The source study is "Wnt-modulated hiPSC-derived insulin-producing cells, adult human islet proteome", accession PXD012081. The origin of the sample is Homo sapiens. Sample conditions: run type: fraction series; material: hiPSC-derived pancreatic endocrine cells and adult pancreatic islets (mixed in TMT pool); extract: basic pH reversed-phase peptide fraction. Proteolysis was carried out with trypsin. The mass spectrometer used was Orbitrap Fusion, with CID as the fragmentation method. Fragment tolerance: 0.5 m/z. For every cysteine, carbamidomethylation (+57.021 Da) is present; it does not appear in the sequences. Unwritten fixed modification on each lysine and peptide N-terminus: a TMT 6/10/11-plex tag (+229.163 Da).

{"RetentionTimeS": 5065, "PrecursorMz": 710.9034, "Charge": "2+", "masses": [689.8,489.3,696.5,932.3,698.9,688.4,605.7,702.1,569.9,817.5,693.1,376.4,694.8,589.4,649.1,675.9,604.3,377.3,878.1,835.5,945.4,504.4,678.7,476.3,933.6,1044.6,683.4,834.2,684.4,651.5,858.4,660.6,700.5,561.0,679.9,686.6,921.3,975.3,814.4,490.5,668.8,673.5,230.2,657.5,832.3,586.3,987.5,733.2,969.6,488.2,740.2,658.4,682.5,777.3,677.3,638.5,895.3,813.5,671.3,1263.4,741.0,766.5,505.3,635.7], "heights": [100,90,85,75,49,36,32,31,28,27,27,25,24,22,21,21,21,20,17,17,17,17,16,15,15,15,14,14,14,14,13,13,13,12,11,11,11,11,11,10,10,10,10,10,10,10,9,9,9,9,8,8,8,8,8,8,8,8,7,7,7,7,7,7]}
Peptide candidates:
1. FVLVEN(deam)GGVTR | high
Calculated mass: 1419.7925 Da
Precursor mass error: -0.2 ppm
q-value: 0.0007
Organism: Homo sapiens
Measured neutral mass: 1419.792 Da
Order taken from the database: G7-R11
Marked peaks:
b2	476.3
y5	489.3
y5 M+1	490.5
y6-H2O	586.3
b3	589.4
y6	604.3
b4-NH3	671.3
b4	688.4
p-H2O++	702.1
y7	733.2
y8-H2O	814.4
b5	817.5
y8	832.3
b6	932.3
y9	945.4
y10	1044.6